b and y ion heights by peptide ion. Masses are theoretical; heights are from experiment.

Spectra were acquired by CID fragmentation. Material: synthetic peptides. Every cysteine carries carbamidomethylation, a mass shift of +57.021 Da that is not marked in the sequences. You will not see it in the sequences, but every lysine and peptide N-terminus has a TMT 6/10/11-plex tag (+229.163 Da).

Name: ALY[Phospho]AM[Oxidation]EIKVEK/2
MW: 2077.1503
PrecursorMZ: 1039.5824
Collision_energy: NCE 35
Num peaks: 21
301.2073 5 b1+
376.2757 27 y1+
414.2914 6 b2+
505.3183 20 y2+
604.3867 14 y3+
657.3210 11 b3+
728.3582 10 b4+
737.8927 1 b8++
787.4269 3 b9++
875.3936 8 b5+
889.4824 4 y10++
961.6447 100 y4+
1004.4362 21 b6+
1074.7288 23 y5+
1117.5203 8 b7+
1203.7712 6 y6+
1421.8438 5 y8+
1474.7781 3 b8+
1573.8466 4 b9+
1664.8734 2 y9+
1702.8892 3 b10+

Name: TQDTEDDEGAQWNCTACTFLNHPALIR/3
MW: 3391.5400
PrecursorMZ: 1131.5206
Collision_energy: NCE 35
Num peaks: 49
331.2179 2 b1+
401.2871 2 y3+
459.2765 6 b2+
472.3242 4 y4+
540.8193 4 y9++
569.3770 100 y5+
574.3034 39 b3+
591.3431 7 y10++
671.3585 6 y11++
675.3511 4 b4+
706.4359 51 y6+
757.4008 7 y13++
804.3937 23 b5+
820.4788 43 y7+
837.4161 8 y14++
894.4376 6 y15++
919.4206 47 b6+
933.5629 37 y8+
987.4773 28 y16++
1034.4475 72 b7+
1051.5066 11 y17++
1080.6312 25 y9+
1087.0251 13 y18++
1115.5359 22 y19++
1163.4901 45 b8+
1180.0571 38 y20++
1181.6790 32 y10+
1220.5116 18 b9+
1237.5707 10 y21++
1291.5487 54 b10+
1341.7096 33 y11+
1359.6053 5 y23++
1410.1293 29 y24++
1412.7467 83 y12+
1419.6073 63 b11+
1461.1189 7 b23++
1467.6427 5 y25++
1496.6375 11 b24++
1513.7944 15 y13+
1531.6720 3 y26++
1553.1794 2 b25++
1605.6866 25 b12+
1609.7214 57 b26++
1673.8251 7 y14+
1719.7296 17 b13+
1787.8679 13 y15+
1879.7603 5 b14+
1973.9473 3 y16+
1980.8079 3 b15+

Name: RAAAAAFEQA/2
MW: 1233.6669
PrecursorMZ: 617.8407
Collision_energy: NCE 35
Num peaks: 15
218.1135 2 y2+
335.7135 1 b5++
371.2321 5 b6++
444.7663 10 b7++
494.2245 1 y4+
509.2876 61 b8++
528.3455 2 b3+
565.2617 3 y5+
573.3169 100 b9++
599.3827 4 b4+
670.4198 5 b5+
741.4569 11 b6+
849.4101 2 y9+
888.5253 12 b7+
1017.5679 18 b8+

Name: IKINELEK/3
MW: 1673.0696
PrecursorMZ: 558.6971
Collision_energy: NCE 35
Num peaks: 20
343.2543 13 b1+
350.7597 35 b2++
376.2757 39 y1+
407.3018 32 b3++
464.3232 45 b4++
487.7896 6 y6++
505.3183 42 y2+
528.8445 100 b5++
585.3865 42 b6++
618.4024 52 y3+
649.9078 68 b7++
666.4186 39 y7++
700.5121 6 b2+
747.4450 32 y4+
813.5963 3 b3+
861.4879 29 y5+
974.5720 10 y6+
1056.6818 3 b5+
1169.7659 3 b6+
1298.8083 3 b7+

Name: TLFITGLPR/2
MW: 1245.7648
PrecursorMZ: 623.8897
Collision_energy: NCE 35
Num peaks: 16
175.1190 1 y1+
272.1717 18 y2+
331.2179 42 b1+
385.2558 5 y3+
442.2773 21 y4+
444.3019 49 b2+
543.3250 39 y5+
591.3704 67 b3+
656.4090 43 y6+
704.4544 41 b4+
803.4774 81 y7+
805.5021 28 b5+
862.5236 77 b6+
916.5615 77 y8+
975.6076 100 b7+
1072.6604 10 b8+